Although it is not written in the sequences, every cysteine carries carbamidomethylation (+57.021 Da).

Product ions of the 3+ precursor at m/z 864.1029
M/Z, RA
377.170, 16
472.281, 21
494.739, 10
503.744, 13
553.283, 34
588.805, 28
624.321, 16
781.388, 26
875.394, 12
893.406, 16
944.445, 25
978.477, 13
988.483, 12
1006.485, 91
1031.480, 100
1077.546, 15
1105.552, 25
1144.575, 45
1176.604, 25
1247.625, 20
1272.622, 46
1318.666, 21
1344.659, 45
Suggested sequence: (+27.99)-LRYTDESLVAAAQLSYQYISDR, very low; or LRYTDES(+27.99)LVAAAQLSYQYISDR, very low; or LRYT(+27.99)DESLVAAAQLSYQYISDR, very low
Too few site-determining ions to place the modification firmly.
Neutral mass: 2589.287 Da
Peak assignments (best match):
494.739,b(8)-18^2
503.744,b(8)^2
553.283,b(9)^2
588.805,b(10)^2
624.321,b(11)^2
781.388,y(6)
875.394,b(7)-18
893.406,b(7)
944.445,y(7)
988.483,b(8)-18
1006.485,b(8)
1031.480,y(8)
1105.552,b(9)
1144.575,y(9)
1176.604,b(10)
1247.625,b(11)
1272.622,y(10)
1318.666,b(12)

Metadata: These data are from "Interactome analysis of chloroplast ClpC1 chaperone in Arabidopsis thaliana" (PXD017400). Sample source (organism): Arabidopsis thaliana. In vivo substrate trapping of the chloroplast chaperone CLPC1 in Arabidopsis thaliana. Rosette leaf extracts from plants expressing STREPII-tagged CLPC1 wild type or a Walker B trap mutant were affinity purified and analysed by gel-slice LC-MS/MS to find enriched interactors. Recorded for this sample: material: rosette leaf, StrepTactin affinity eluate. The digestion used trypsin. Measured on Q Exactive.